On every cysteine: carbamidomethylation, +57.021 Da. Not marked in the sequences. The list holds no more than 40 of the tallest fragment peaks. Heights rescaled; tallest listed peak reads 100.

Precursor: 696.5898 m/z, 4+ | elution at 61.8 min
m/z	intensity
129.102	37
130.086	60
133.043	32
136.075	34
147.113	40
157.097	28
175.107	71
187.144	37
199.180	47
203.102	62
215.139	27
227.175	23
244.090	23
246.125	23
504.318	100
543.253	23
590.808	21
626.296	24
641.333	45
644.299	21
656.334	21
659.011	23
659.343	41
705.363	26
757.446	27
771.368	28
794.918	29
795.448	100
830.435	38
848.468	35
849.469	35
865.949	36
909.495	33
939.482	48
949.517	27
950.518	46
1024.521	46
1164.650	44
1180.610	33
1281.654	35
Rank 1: TTPTGWTLDQCIQTGVDNPGHPFIK [90%]
Modifications: only the fixed ones; Formula: C123H187N33O39S; Calculated monoisotopic mass: 2782.3385 Da; Precursor mass error: -3.0 ppm; Cleavages seen: 10 of 24; Order not shown by the fragments: P3-W6, T7-I12, G15-V16, P19-H21, P22-I24
Fragment ions: [(129.102, "y1-H2O+"), (130.086, "y1-NH3+"), (133.043, "Imm-C(cam)"), (147.113, "y1+"), (157.097, "int(GV)"), (175.107, "a2+"), (187.144, "int(TL-CO)"), (203.102, "b2+"), (215.139, "int(TL)"), (244.090, "int(DQ)"), (504.318, "y4+"), (543.253, "int(PTGWT)"), (590.808, "y11++"), (626.296, "b6-H2O+"), (641.333, "y12++"), (644.299, "b6+"), (705.363, "y13++"), (795.448, "y7+"), (909.495, "y8+"), (1024.521, "y9+"), (1180.610, "y11+"), (1281.654, "y12+")]

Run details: Species listed for the study: Homo sapiens and Mus musculus. Sample details: strain: C57BL/6; material: cerebellum; genotype: Sacs knockout; extract: whole tissue lysate (8 M urea); method: Orbitrap Exploris 480. The peptides come from proteins digested with trypsin. The technique used to fragment the peptides was HCD.